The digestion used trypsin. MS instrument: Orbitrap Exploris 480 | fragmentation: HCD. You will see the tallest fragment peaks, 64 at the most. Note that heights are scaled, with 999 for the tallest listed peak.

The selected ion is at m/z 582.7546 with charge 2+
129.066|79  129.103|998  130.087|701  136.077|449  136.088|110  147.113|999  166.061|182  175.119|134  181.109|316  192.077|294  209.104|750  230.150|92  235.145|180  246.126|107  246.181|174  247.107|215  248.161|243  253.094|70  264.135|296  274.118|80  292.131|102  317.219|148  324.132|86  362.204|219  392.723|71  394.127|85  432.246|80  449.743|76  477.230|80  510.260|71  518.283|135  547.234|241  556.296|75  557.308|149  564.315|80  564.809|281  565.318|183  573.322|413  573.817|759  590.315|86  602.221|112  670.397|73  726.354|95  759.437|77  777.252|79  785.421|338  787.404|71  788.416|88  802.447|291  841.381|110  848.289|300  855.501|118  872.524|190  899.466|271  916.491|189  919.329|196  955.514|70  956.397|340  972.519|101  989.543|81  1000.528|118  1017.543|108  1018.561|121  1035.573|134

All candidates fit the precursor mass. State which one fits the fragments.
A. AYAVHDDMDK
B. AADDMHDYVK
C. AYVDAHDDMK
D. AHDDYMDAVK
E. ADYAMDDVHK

Answer D: AHDDYMDAVK. Match counts for b and y ions: 2 for A, 4 for B, 2 for C, 13 for D and 2 for E.

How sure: 0.99
Peak annotations:
147.11 y1+
246.18 y2+
317.22 y3+
432.25 y4+
726.35 y6+
841.38 y7+
956.40 y8+
547.23 y9++
209.10 b2+
324.13 b3+
602.22 b5+
848.29 b7+
919.33 b8+
129.10 y1-H2O+
130.09 y1-NH3+
181.11 a2+
394.13 internal DDY
136.08 imm Y